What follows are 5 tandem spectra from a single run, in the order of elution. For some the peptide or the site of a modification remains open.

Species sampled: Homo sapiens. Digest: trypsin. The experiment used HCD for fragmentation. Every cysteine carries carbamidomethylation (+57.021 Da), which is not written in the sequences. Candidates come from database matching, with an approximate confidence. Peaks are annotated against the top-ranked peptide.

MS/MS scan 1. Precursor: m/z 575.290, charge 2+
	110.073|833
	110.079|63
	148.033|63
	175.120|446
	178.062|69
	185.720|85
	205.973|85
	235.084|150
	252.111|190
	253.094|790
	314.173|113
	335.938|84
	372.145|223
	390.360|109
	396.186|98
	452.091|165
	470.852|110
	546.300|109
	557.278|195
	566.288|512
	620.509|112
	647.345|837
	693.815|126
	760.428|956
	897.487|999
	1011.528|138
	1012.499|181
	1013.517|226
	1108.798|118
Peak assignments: imm H at 110.073; y1 at 175.120; b2-H2O at 235.084; b2 at 253.094; b3-H2O at 372.145; y4 at 546.300; precursor-H2O++ at 566.288; y5 at 647.345; y6 at 760.428; y7 at 897.487; y8 at 1012.499
Proposed sequence: HN[Deamidated]HITELER
Probability correct: 0.99
Intensity explained: 74%
Precursor neutral mass: 1148.565 Da

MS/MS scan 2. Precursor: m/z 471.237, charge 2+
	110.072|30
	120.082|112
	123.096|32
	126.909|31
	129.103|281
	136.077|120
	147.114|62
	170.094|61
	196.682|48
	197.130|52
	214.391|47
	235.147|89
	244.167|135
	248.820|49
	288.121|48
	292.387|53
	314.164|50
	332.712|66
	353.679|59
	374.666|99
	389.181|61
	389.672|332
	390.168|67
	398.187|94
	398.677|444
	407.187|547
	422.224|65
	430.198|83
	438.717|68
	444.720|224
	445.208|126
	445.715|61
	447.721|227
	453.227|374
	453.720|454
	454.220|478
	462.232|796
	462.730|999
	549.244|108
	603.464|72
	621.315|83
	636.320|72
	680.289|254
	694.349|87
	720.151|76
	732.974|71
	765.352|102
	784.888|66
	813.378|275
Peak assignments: imm F at 120.082; y1-H2O at 129.103; imm Y at 136.077; y1 at 147.114; y2 at 244.167; b6-H2O++ at 389.181; b6-NH3++ at 389.672; b6++ at 398.187; precursor-H2O++ at 462.232; precursor-NH3++ at 462.730
Proposed sequence: [Carbamyl]-N[Deamidated]FTKYPK
Probability correct: 0.55
Next best: [Carbamyl]-NFTKYPK via the M+1 peak (confidence 0.05)
Precursor neutral mass: 940.459 Da

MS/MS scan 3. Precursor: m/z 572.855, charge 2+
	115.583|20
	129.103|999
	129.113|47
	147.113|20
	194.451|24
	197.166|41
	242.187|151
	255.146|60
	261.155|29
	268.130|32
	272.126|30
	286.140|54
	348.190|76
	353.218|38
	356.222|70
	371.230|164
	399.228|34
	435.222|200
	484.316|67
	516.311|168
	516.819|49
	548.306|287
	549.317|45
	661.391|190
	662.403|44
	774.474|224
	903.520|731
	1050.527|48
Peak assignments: y1-H2O at 129.103; y1 at 147.113; b2 at 242.187; y2 at 261.155; y3 at 348.190; b3-H2O at 353.218; int ELI at 356.222; b3 at 371.230; y4 at 435.222; b4 at 484.316; y9++ at 516.311; y5 at 548.306; y6 at 661.391; y7 at 774.474; y8 at 903.520
Proposed sequence: LKELILSSNK
Probability correct: 0.99
Intensity explained: 87%
Precursor neutral mass: 1143.695 Da

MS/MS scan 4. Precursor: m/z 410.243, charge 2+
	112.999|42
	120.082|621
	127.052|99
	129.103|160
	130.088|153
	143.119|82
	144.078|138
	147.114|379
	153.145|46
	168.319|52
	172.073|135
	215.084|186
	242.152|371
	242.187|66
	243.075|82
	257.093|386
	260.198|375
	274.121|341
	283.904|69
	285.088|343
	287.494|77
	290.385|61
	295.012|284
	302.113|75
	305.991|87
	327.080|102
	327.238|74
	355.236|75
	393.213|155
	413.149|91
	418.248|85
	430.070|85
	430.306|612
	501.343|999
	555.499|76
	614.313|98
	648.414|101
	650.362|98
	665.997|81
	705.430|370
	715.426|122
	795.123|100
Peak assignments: imm F at 120.082; y1-H2O at 129.103; y1-NH3 at 130.088; a2 at 144.078; y1 at 147.114; b2 at 172.073; int AGL at 242.152; y2-H2O at 242.187; y2 at 260.198; b3-NH3 at 302.113; int AGLI at 355.236; y4 at 430.306; y5 at 501.343; y6 at 648.414; y7 at 705.430
Proposed sequence: NGFAGLIK
Probability correct: 0.99
Intensity explained: 58%
Precursor neutral mass: 818.471 Da

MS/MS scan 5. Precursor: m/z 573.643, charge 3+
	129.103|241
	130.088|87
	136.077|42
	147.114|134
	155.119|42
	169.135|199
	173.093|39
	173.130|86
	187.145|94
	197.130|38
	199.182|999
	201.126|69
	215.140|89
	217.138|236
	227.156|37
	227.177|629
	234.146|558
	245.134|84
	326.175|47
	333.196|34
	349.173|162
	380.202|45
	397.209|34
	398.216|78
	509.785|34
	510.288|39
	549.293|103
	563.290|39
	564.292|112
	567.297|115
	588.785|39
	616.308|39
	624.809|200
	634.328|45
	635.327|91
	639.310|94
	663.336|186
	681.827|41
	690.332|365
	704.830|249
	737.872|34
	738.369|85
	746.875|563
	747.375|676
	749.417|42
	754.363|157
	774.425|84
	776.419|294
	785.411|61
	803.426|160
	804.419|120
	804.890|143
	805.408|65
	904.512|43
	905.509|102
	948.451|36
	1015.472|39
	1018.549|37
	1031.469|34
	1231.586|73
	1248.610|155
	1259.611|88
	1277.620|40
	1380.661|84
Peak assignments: y1-H2O at 129.103; y1-NH3 at 130.088; y1 at 147.114; int SL-CO at 173.130; a2 at 199.182; int SL at 201.126; int LM-CO at 217.138; b2 at 227.177; y2 at 234.146; int LM at 245.134; y3 at 349.173; y7-NH3++ at 380.202; y9++ at 509.785; y9++ isotope at 510.288; y5 at 549.293; y10++ at 567.297; y11-NH3++ at 616.308; y11++ at 624.809; y6 at 663.336; y12-NH3++ at 681.827; y12++ at 690.332; y13-H2O++ at 737.872; y13-NH3++ at 738.369; y13++ at 746.875; y13++ isotope at 747.375; y7 at 776.419; y14++ at 803.426; y8 at 904.512; y9 at 1018.549; y11-NH3 at 1231.586; y11 at 1248.610
Proposed sequence: ILLMDN[Deamidated]NKLNSLDSK
Probability correct: 0.90
Next best: ILLMDNN[Deamidated]KLNSLDSK (confidence 0.10)
Intensity explained: 72%
Precursor neutral mass: 1717.907 Da